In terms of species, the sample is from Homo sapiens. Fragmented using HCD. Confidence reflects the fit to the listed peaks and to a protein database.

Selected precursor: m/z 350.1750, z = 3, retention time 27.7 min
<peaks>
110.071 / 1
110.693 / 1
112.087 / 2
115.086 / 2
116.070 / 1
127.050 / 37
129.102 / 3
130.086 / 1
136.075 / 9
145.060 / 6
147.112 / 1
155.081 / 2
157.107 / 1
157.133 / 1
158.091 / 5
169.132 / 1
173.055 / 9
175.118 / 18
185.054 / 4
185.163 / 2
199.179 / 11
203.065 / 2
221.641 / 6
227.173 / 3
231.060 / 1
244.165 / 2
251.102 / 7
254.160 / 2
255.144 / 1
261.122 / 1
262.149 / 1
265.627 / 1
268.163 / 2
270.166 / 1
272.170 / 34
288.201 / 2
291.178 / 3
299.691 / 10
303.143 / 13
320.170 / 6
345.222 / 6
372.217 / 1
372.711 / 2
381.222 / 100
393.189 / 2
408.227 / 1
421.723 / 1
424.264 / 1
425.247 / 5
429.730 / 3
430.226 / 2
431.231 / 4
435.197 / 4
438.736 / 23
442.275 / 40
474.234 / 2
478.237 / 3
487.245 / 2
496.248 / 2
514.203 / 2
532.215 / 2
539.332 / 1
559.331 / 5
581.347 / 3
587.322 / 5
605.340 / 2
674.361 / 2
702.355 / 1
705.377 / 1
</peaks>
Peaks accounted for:
  175.118 y1+ +R
  288.201 y2+ +L
  345.222 y3+ +G
  442.275 y4+ +P
  221.641 y4++
  299.691 y5++ +R
  381.222 y6++ +Y
  438.736 y7++ +D
  496.248 y8++ +D
  173.055 b2+ +GD
  157.107 y1-H2O+
  158.091 y1-NH3+
  424.264 y4-H2O+
  425.247 y4-NH3+
  581.347 y5-NH3+
  291.178 y5-NH3++
  372.711 y6-NH3++
  429.730 y7-H2O++
  430.226 y7-NH3++
  487.245 y8-H2O++
  145.060 a2+
  155.081 int. PG
  203.065 int. DD-CO
  231.060 int. DD
  254.160 int. RP
  268.163 int. PGL
  320.170 int. YR
  435.197 int. DYR
  112.087 immonium R-NH3
  136.075 immonium Y
Likeliest peptide: GDDYRPGLR
Estimated probability: 99%
Elemental formula: C44H69N15O15 | Theoretical neutral mass: 1047.5098 Da | Mass error: -6.3 ppm | Cleavages seen: 8 of 8 | Source protein: Heparan sulfate 2-O-sulfotransferase 1 (HS2ST1, Q7LGA3) | Observed mass: 1047.503 Da